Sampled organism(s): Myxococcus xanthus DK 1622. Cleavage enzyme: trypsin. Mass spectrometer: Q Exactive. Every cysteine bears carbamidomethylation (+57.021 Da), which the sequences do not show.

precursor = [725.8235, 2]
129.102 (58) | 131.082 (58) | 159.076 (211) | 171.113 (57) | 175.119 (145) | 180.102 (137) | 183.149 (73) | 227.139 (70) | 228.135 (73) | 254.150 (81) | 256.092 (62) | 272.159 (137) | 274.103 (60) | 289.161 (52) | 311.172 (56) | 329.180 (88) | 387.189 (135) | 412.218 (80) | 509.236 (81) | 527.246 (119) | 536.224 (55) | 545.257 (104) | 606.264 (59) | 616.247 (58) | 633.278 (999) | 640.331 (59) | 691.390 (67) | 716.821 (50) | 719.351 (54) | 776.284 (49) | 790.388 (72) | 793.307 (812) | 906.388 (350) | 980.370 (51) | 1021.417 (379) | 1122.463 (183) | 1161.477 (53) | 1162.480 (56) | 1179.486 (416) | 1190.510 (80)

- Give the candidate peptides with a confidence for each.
  1) TGLGTDICPSCNR	confident, 99%

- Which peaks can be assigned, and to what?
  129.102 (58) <?> | 131.082 (58) <a2> | 159.076 (211) <b2> | 171.113 (57) <int(GL)> | 175.119 (145) <y1> | 180.102 (137) <?> | 183.149 (73) <?> | 227.139 (70) <?> | 228.135 (73) <int(GLG)> | 254.150 (81) <b3-H2O> | 256.092 (62) <int(GTD-H2O)> | 272.159 (137) <b3> | 274.103 (60) <int(GTD)> | 289.161 (52) <y2> | 311.172 (56) <b4-H2O> | 329.180 (88) <b4> | 387.189 (135) <int(LGTD)> | 412.218 (80) <b5-H2O> | 509.236 (81) <?> | 527.246 (119) <b6-H2O> | 536.224 (55) <y4> | 545.257 (104) <b6> | 606.264 (59) <?> | 616.247 (58) <y5-NH3> | 633.278 (999) <y5> | 640.331 (59) <b7-H2O> | 691.390 (67) <?> | 716.821 (50) <precursor-H2O^2> | 719.351 (54) <?> | 776.284 (49) <y6-NH3> | 790.388 (72) <?> | 793.307 (812) <y6> | 906.388 (350) <y7> | 980.370 (51) <?> | 1021.417 (379) <y8> | 1122.463 (183) <y9> | 1161.477 (53) <y10-H2O> | 1162.480 (56) <b11> | 1179.486 (416) <y10> | 1190.510 (80) <?>